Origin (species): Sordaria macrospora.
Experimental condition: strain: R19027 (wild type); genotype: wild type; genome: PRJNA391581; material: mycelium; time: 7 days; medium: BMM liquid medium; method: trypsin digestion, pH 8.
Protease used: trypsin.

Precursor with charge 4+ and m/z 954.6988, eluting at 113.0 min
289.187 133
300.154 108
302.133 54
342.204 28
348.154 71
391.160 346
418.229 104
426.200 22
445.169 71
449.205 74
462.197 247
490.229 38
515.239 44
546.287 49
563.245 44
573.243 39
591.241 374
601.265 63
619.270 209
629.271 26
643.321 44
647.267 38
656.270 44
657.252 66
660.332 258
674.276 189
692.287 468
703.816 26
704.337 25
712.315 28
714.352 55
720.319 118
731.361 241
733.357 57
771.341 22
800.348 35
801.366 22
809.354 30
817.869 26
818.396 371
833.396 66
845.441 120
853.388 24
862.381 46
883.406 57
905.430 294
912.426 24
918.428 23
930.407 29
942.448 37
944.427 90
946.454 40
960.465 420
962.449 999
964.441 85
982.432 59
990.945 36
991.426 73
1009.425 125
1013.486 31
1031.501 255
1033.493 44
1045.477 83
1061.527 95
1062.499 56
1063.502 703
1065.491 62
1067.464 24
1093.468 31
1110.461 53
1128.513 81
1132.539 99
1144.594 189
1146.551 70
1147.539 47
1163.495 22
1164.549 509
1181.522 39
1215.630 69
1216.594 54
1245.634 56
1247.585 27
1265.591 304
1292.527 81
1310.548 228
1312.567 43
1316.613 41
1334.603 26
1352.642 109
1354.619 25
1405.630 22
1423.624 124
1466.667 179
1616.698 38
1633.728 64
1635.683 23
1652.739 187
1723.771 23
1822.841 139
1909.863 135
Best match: DQFAETPGYTAEILDAIASGLGENSTTTGSSANQEAAK (confident)
Modified residues: none
Elemental formula: C160H251N43O65
Precursor error: +0.1 ppm
Bonds covered: 27 of 37
Protein match: Signal peptidase complex subunit 2 (SMACR_00241, A0A8S9A1E2)
Position in protein: 200-237
Peak labels: 962.449: y10; 1063.502: y11; 1164.549: y12; 692.287: b6; 591.241: b5; 818.396: y8; 391.160: b3; 1265.591: y13; 905.430: y9; 660.332: y6; 462.197: b4; 731.361: y7; 1310.548: b12; 619.270: int. PGYTAE; 674.276: b6-18; 1652.739: y17; 1466.667: y15; 1822.841: y19; 1909.863: y20; 289.187: y3; 1009.425: b9; 1423.624: b13; 1352.642: y14; 300.154: int. LDA; 418.229: y4; 944.427: y10-18; 1045.477: y11-18; 1292.527: b12-18; 449.205: int. FAET; 991.426: b9-18; 445.169: b4-17; 348.154: int. FAE; 1146.551: y12-18; 1633.728: b15-18; 982.432: y21-17(2+); 883.406: y18(2+); 302.133: int. AET; 1110.461: b10; 546.287: y5; 563.245: a5; 1181.522: b11; 490.229: int. PGYTA; 990.945: y21(2+); 342.204: int. ILD; 1247.585: y13-18; 817.869: y17-18(2+); 1334.603: y14-18; 1635.683: y17-17; 801.366: y8-17; 771.341: b7-18; 1163.495: b11-18; 1405.630: b13-18